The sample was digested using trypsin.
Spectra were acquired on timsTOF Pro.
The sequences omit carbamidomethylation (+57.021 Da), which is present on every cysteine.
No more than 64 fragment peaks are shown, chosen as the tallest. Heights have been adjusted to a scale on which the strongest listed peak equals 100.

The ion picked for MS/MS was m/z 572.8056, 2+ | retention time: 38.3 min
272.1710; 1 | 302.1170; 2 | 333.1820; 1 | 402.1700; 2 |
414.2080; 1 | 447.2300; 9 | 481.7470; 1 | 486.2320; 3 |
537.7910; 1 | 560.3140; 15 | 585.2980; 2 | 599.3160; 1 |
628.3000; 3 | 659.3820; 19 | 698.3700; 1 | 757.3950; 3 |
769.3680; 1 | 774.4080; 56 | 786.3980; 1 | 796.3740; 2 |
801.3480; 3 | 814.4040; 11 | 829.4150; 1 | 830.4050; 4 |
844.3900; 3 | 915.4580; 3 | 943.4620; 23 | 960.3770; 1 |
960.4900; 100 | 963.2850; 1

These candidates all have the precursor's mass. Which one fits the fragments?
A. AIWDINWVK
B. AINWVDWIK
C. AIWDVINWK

C, AIWDVINWK.

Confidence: confident, 99%
Peak assignments: {"414.2080": "internal-INW", "447.2300": "y3", "486.2320": "b4", "560.3140": "y4", "585.2980": "b5", "659.3820": "y5", "774.4080": "y6", "943.4620": "y7-NH3", "960.4900": "y7"}